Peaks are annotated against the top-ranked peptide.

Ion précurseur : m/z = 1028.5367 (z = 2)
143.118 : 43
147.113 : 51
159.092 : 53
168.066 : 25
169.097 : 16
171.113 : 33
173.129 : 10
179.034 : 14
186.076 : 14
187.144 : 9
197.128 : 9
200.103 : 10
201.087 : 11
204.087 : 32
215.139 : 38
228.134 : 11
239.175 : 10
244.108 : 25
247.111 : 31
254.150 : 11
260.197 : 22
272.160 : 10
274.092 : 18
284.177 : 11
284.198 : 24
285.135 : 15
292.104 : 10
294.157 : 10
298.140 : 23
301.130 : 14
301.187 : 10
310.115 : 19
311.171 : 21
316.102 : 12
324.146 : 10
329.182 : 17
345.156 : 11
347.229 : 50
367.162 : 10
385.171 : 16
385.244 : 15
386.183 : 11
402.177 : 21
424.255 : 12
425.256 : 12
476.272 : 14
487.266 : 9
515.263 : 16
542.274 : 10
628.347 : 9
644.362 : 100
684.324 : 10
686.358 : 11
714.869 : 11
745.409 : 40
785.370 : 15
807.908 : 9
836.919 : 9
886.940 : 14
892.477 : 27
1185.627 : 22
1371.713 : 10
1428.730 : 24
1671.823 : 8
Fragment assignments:
mz,ion
644.362,y(6)
159.092,W immonium
147.113,y(1)
347.229,y(3)
143.118,a(2)
745.409,y(7)
215.139,int(IT)
171.113,b(2)
892.477,y(8)
244.108,int(GW)
284.198,b(3)
1428.730,y(13)
298.140,int(PAE)
260.197,y(2)
1185.627,y(11)
402.177,int(TGWG)
169.097,int(PA)
385.171,int(PAES)
285.135,int(HF)
385.244,b(4)
301.130,int(GWG)
476.272,y(4)
886.940,y(16) 2+
424.255,b(5)-H2O
386.183,int(HFT)
714.869,y(13) 2+
201.087,int(AE)
345.156,int(TGW)
686.358,y(12) 2+
254.150,int(ITG-H2O)
1371.713,y(12)
294.157,int(GVH)
272.160,int(ITG)
197.128,int(IT-H2O)
187.144,int(IT-CO)
807.908,y(14) 2+
628.347,b(6)
1671.823,y(15)
Suggested sequence: GIITGWGWGVHFTPAESLK
Conf.: very high
Modified residues: none | Elemental formula: C98H142N24O25 | Precursor error: +0.5 ppm | Explained intensity: 69% | Neutral mass: 2055.059 Da | Order not shown by the fragments: G1-I2, G9-H11, P14-A15

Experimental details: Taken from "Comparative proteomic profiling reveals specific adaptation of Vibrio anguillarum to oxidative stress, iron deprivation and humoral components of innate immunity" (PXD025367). Sample conditions: organism: Vibrio anguillarum. Cleavage enzyme: trypsin. Acquired on Q Exactive with HCD.